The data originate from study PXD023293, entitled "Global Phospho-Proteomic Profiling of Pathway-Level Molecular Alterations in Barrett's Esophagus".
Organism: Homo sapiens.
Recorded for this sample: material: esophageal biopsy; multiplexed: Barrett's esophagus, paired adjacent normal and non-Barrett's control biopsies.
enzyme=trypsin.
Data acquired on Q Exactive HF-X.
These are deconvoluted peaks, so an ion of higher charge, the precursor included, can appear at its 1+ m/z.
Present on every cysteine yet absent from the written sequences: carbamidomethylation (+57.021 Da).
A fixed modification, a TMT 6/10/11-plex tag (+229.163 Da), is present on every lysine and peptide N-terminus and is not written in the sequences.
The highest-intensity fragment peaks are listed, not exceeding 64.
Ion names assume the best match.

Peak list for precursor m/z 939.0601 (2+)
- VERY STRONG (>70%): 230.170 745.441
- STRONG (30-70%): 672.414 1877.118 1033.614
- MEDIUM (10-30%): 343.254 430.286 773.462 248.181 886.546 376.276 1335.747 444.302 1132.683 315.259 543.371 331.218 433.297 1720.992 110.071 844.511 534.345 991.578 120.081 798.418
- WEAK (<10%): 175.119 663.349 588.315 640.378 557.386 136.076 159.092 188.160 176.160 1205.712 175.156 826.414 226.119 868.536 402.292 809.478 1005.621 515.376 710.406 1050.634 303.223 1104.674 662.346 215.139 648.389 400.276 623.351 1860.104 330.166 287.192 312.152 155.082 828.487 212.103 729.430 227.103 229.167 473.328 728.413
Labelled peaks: y1 376.276 | y2 433.297 | y3 534.345 | y4 648.389 | y5 745.441 | y6 844.511 | y7 991.578 | y9 1205.712 | b1 343.254 | b2 444.302 | b3 557.386 | b4 672.414 | b5 773.462 | b6 886.546 | b7 1033.614 | b8 1132.683 | y5-NH3 728.413 | b6-H2O 868.536 | a1 315.259 | a7 1005.621 | parent 1877.118 | int. PN 212.103 | int. TL 215.139 | int. TLD 330.166 | imm F 120.081 | tag ion 230.170
Best match: LTLDTIFVPNTGK, very strong, 99%
Modified residues: only the fixed ones
Chemical formula: C81[13C]8H147N17[15N]2O24
Theoretical neutral mass: 1876.1075 Da
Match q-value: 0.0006
Observed mass: 1876.106 Da
Order taken from the database: none